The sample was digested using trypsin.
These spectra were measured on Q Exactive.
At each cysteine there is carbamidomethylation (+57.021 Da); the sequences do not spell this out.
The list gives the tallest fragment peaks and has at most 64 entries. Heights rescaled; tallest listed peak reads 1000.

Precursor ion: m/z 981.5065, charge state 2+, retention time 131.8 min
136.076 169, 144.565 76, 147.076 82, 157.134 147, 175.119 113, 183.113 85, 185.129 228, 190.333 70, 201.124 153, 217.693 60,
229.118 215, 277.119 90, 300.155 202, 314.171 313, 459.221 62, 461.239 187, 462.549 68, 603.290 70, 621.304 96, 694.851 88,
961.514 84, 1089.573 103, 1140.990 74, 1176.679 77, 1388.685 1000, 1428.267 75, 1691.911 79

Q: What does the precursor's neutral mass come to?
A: 1960.998 Da, i.e. (m/z − 1.00728) × 2.

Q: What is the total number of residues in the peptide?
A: Number of residues: 17.

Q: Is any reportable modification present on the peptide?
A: No, none.

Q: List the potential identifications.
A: ALEFIPSDQQVISEMVR
Probability: 0.99

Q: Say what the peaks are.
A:
a2	157.134
y1	175.119
int(IS-H2O)	183.113
b2	185.129
int(IS)	201.124
int(EF)	277.119
b3	314.171
b4	461.239
y5-H2O	603.290
y5	621.304
y12++	694.851
y8	961.514
y9	1089.573
y12	1388.685

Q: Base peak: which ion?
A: m/z 1388.685 is assigned as y12, that is, the last 12 residues (PSDQQVISEMVR), charge 1+.

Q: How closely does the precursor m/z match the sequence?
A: Referenced to the computed m/z of 981.5037, the error is +2.9 ppm.

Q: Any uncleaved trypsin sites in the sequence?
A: No site was missed.